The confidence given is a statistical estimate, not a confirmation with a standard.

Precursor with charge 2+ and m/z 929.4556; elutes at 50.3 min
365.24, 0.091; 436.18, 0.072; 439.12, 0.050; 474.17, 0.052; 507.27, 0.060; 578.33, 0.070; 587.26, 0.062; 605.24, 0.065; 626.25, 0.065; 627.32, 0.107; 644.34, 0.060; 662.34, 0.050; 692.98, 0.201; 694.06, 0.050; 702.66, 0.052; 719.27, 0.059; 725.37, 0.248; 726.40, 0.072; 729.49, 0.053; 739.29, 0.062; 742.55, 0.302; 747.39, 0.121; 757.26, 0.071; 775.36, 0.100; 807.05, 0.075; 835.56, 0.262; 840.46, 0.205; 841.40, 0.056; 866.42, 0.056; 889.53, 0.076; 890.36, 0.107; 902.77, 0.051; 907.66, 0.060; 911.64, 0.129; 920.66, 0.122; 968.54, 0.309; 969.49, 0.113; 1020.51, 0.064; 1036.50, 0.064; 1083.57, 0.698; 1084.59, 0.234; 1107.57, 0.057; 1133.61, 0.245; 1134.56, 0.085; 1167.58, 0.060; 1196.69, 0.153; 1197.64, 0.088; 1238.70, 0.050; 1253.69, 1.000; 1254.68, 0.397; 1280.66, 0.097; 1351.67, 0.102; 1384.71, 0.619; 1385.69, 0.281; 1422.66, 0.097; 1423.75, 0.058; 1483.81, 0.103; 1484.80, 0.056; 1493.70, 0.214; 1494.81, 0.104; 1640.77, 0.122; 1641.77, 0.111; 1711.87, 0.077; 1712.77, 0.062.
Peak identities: 365.24 is y(3), 436.18 is y(4), 474.17 is b(5), 507.27 is y(5), 578.33 is y(6), 587.26 is b(6)-H2O, 605.24 is b(6), 627.32 is y(12)++, 644.34 is b(7)-H2O, 662.34 is b(7), 692.98 is y(13)++, 725.37 is y(7), 726.40 is y(7) M+1, 742.55 is y(14)++, 747.39 is a(8), 757.26 is b(8)-H2O, 775.36 is b(8), 807.05 is y(15)++, 835.56 is y(16)++, 840.46 is y(8), 841.40 is y(8) M+1, 890.36 is b(9), 920.66 is p-H2O++, 968.54 is y(9), 969.49 is y(9) M+1, 1083.57 is y(10), 1084.59 is y(10) M+1, 1133.61 is b(11), 1134.56 is b(11) M+1, 1196.69 is y(11), 1197.64 is y(11) M+1, 1253.69 is y(12), 1254.68 is y(12) M+1, 1280.66 is b(12), 1351.67 is b(13), 1384.71 is y(13), 1385.69 is y(13) M+1, 1422.66 is b(14), 1423.75 is b(14) M+1, 1483.81 is y(14), 1484.80 is y(14) M+1, 1493.70 is b(15), 1494.81 is b(15) M+1, 1640.77 is b(16), 1641.77 is b(16) M+1, 1711.87 is b(17), 1712.77 is b(17) M+1
Sequence: STGEVMGIDKDFAAAFAK
Confidence in the match: secure
Formula: C82H128N20O27S | Calculated mass: 1856.8978 Da | Matched intensity: 88% | Bond coverage: 16 of 17 | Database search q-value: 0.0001 | Protein match: Carbamoyl phosphate synthase arginine-specific large chain, chloroplastic (CHLRE_08g358580v5, A0A2K3DGA4) | Residues: 1005-1022 | Organism: Chlamydomonas reinhardtii | Measured neutral mass: 1856.897 Da | Order not shown by the fragments: S1-T2

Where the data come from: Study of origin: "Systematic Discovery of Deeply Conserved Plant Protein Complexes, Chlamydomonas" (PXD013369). The sample is from Chlamydomonas reinhardtii. Recorded for this sample: run type: fraction series; material: whole cells; fraction: 50. Proteins were proteolysed with trypsin. The fragments were produced by CID. The fragment scans are low resolution (about ±0.5 m/z).